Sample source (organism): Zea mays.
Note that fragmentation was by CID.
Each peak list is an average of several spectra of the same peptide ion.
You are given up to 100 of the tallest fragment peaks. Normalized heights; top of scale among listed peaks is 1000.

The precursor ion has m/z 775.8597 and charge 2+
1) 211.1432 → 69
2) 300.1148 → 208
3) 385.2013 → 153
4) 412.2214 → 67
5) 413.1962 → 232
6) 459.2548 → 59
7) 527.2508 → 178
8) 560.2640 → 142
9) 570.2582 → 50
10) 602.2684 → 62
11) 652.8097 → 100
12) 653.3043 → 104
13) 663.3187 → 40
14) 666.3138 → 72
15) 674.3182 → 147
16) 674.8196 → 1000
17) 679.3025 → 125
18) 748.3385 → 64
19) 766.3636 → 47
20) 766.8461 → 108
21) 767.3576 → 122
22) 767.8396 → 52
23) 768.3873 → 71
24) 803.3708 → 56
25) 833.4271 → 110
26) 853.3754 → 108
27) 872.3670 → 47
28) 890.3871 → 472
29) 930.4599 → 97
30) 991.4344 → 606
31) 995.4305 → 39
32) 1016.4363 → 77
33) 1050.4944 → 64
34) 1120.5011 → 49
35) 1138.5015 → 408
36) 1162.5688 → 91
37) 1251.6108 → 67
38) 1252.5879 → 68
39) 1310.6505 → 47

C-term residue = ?
Lysine (K)

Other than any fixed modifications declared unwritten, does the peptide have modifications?
Yes: deamidation on N10.

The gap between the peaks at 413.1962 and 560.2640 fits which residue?
With a residue mass of 147.0684, phenylalanine (F) matches the gap of 147.0678.

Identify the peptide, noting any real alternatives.
#1 SDPLFTSEFN[+0.9840]GHAK (99%)

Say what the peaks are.
| m/z | ion |
|---|---|
| 211.1432 | int. PL |
| 300.1148 | b3 |
| 385.2013 | a4 |
| 412.2214 | y4 |
| 413.1962 | b4 |
| 459.2548 | int. PLFT |
| 527.2508 | y5 |
| 560.2640 | b5 |
| 666.3138 | y12-NH3++ |
| 674.3182 | y6 |
| 674.8196 | y12++ |
| 748.3385 | b7 |
| 766.8461 | precursor-H2O++ |
| 767.3576 | precursor-H2O++ isotope |
| 872.3670 | y8-H2O |
| 890.3871 | y8 |
| 991.4344 | y9 |
| 1120.5011 | y10-H2O |
| 1138.5015 | y10 |

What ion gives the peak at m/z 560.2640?
m/z: 560.2640 | Ion: b5 | Description: the first 5 residues (SDPLF), charge 1+

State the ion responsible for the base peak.
m/z: 674.8196 | Ion: y12++ | Description: the last 12 residues (PLFTSEFNGHAK), charge 2+

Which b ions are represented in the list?
b3, b4, b5 and b7.

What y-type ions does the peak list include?
y4, y5, y6, y8, y9, y10 and y12.